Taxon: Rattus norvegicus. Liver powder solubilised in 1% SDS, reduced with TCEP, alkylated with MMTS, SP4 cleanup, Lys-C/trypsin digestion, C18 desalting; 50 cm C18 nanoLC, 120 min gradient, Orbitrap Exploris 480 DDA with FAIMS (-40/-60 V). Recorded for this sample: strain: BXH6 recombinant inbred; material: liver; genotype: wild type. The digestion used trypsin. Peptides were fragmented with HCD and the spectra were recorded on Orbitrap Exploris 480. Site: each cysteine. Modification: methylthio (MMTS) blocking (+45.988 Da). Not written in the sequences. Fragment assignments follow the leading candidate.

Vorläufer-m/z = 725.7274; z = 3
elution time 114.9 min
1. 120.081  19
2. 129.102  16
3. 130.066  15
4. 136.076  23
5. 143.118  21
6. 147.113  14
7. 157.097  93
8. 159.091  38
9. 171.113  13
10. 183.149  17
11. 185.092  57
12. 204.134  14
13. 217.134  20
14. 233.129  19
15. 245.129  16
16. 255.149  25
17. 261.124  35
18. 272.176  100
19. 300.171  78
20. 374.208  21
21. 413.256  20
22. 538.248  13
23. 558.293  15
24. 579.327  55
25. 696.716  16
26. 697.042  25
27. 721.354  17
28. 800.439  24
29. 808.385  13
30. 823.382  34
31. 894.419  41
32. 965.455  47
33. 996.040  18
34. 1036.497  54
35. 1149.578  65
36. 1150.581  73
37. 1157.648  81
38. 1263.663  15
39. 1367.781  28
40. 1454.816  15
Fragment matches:
| m/z | ion |
|---|---|
| 147.113 | y1 |
| 204.134 | y2 |
| 800.439 | y8 |
| 1157.648 | y11 |
| 579.327 | y11²⁺ |
| 1367.781 | y13 |
| 1454.816 | y14 |
| 996.040 | y18²⁺ |
| 696.716 | y19³⁺ |
| 185.092 | b2 |
| 558.293 | b5 |
| 721.354 | b6 |
| 808.385 | b7 |
| 129.102 | y1-H2O |
| 157.097 | a2 |
| 374.208 | internal-PYI |
| 120.081 | Imm-F |
| 136.076 | Imm-Y |
Peptide candidates:
1) SPPYIYSPIPFLGHAIAFGK (confidence 0.90)
Modifications: none | Calculated mass: 2174.1564 Da | Precursor mass error: +1.8 ppm | Matched intensity: 41% | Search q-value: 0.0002 | Protein: Lanosterol 14-alpha demethylase (Cyp51a1, Q64654) | Precursor neutral mass: 2174.160 Da | Residues the ladder does not order: P3-I5, P8-I9, P10-L12, G13-F18
Probably mixed in: WLLAAAGVEFDEK, charge 2, m/z 724.88; its peaks: b2 300.171, b3 413.256, y4 538.248, y7 823.382, y8 894.419, y9 965.455, y10 1036.497, y11 1149.578